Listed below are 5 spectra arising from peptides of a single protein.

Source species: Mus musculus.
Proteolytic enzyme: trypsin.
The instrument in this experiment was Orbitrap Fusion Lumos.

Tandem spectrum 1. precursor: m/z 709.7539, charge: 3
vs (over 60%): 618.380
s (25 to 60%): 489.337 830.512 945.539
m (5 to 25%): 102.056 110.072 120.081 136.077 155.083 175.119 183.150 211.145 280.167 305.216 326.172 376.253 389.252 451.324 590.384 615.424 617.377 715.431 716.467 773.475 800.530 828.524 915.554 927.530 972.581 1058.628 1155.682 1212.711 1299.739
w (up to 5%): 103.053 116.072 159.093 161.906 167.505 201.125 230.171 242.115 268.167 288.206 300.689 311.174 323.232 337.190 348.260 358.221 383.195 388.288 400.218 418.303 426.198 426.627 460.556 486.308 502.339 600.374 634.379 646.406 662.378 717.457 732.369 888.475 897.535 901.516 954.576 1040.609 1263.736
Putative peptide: (+304.21)-AIEPLSGPLDGGTLLTIR (confident, 99%)
Labelled peaks:
175.119: y1 +R
288.206: y2 +I
389.252: y3 +T
502.339: y4 +L
615.424: y5 +L
716.467: y6 +T
830.512: y8 +GG
945.539: y9 +D
1058.628: y10 +L
1155.682: y11 +P
1212.711: y12 +G
1299.739: y13 +S
376.253: b1 +(+304.21)-A
489.337: b2 +I
618.380: b3 +E
715.431: b4 +P
828.524: b5 +L
915.554: b6 +S
972.581: b7 +G
927.530: y9-H2O
1040.609: y10-H2O
600.374: b3-H2O
897.535: b6-H2O
954.576: b7-H2O
348.260: a1
590.384: a3
800.530: a5
155.083: int. GP
183.150: int. PL-CO
201.125: int. LS
211.145: int. PL
242.115: int. SGP
268.167: int. GPL
326.172: int. PLD
383.195: int. GPLD
102.056: E immonium
305.216: cleaved tag

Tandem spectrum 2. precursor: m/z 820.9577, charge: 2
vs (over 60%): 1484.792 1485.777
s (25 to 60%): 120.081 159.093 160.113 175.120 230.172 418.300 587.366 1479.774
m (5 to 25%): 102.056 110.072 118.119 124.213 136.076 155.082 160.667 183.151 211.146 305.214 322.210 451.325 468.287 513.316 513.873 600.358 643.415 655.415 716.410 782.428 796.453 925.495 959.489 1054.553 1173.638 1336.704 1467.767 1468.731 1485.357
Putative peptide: (+304.21)-YTLNEEWLLR (confident, 99%)
Labelled peaks:
175.120: y1 +R
587.366: y4 +WLL
716.410: y5 +E
959.489: y7 +NE
1173.638: y9 +TL
468.287: b1 +(+304.21)-Y
796.453: b4 +TLN
925.495: b5 +E
1054.553: b6 +E
102.056: E immonium
136.076: Y immonium
159.093: W immonium
305.214: cleaved tag

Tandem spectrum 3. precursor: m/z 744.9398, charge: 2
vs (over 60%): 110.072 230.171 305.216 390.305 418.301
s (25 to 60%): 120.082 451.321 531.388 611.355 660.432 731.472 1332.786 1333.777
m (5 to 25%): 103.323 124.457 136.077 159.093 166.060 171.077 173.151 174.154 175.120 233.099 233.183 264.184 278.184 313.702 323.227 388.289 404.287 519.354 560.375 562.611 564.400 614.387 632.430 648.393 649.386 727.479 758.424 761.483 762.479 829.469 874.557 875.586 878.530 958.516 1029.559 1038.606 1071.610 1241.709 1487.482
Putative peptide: (+304.21)-ILEAFC(+57.02)K(+304.21) (fairly confident, 90%)
Labelled peaks:
451.321: y1 +K(+304.21)
611.355: y2 +C(+57.02)
758.424: y3 +F
829.469: y4 +A
958.516: y5 +E
1071.610: y6 +L
418.301: b1 +(+304.21)-I
531.388: b2 +L
660.432: b3 +E
731.472: b4 +A
878.530: b5 +F
390.305: a1
632.430: a3
120.082: F immonium
305.216: cleaved tag

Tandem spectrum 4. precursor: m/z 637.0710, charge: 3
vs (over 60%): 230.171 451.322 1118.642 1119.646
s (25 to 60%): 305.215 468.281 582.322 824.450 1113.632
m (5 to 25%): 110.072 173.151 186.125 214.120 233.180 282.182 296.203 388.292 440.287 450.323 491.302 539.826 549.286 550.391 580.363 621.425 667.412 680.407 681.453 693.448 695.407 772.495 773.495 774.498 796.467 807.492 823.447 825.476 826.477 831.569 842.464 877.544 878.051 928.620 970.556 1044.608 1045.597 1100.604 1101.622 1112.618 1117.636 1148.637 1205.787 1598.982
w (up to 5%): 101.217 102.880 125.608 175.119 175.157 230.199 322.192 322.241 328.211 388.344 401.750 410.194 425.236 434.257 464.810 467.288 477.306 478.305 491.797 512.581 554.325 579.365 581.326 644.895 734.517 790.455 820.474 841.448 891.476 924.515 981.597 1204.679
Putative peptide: (+304.21)-EDK(+304.21)PPLAVK(+304.21) (confident, 99%)
Labelled peaks:
451.322: y1 +K(+304.21)
550.391: y2 +V
621.425: y3 +A
734.517: y4 +L
831.569: y5 +P
928.620: y6 +P
464.810: y6^2
434.257: b1 +(+304.21)-E
549.286: b2 +D
981.597: b3 +K(+304.21)
491.302: b3^2
539.826: b4^2 +P
644.895: b6^2 +PL
680.407: b7^2 +A
305.215: cleaved tag

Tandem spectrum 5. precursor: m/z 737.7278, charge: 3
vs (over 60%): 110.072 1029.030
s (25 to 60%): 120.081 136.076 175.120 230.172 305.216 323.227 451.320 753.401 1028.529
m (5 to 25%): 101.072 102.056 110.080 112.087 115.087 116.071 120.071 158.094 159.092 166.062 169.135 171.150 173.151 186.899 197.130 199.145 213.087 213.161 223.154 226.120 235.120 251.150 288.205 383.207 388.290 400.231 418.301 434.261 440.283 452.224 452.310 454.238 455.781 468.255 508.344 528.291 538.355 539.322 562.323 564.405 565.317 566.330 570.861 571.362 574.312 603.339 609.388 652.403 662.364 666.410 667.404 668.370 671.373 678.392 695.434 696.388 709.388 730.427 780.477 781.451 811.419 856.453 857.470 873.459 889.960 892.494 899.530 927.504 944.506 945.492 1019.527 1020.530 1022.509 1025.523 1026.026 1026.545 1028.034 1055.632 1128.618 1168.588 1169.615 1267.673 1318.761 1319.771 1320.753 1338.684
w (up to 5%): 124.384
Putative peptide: (+304.21)-EQFFAVFERPQGAPGAR (confident, 99%)
Labelled peaks:
175.120: y1 +R
400.231: y4 +PGA
528.291: y6 +GA
753.401: y8 +PQ
434.261: b1 +(+304.21)-E
562.323: b2 +Q
709.388: b3 +F
856.453: b4 +F
927.504: b5 +A
1026.545: b6 +V
158.094: y1-NH3
383.207: y4-NH3
454.238: y5-NH3
1020.530: y10-H2O
1168.588: y11-NH3
1267.673: y12-NH3
1338.684: y13-NH3
226.120: int. GAP
101.072: Q immonium
102.056: E immonium
112.087: R-NH3 immonium
120.081: F immonium
305.216: cleaved tag

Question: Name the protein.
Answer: Plexin-D1 (Plxnd1, Q3UH93).